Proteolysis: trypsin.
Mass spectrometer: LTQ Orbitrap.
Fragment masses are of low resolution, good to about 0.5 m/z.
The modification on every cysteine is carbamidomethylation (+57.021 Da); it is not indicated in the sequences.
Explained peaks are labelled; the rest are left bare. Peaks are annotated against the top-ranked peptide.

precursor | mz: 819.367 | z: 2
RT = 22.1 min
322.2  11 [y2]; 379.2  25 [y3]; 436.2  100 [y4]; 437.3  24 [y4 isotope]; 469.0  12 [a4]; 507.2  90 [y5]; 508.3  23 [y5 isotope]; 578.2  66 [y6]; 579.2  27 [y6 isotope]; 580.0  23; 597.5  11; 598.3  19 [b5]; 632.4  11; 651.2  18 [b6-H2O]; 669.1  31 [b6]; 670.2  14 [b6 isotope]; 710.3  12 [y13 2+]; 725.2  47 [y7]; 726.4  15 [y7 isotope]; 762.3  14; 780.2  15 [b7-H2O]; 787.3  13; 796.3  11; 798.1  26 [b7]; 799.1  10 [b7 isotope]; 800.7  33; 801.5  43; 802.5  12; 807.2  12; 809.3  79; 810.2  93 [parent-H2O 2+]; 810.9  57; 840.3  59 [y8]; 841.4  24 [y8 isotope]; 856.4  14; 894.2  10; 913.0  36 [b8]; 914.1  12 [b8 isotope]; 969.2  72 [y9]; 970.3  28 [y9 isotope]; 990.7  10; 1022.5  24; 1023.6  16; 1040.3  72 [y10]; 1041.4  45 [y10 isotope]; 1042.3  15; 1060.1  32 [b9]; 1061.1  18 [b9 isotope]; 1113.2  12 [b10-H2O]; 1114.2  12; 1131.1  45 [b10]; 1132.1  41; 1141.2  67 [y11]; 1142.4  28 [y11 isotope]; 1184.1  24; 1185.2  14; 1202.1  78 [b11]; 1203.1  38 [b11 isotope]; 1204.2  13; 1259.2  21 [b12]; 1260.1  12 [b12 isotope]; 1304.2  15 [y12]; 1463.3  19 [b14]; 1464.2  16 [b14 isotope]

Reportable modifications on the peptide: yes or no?
No, none.

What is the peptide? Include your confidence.
FADYTAEDFAAGGFR (prob. 99%)

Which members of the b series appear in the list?
b5, b6, b7, b8, b9, b10, b11, b12 and b14.

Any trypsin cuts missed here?
No, none.

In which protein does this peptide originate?
2,3,4,5-tetrahydropyridine-2,6-dicarboxylate N-succinyltransferase (dapD, A0ABM9IR49, Ralstonia pickettii), residues 92 to 106.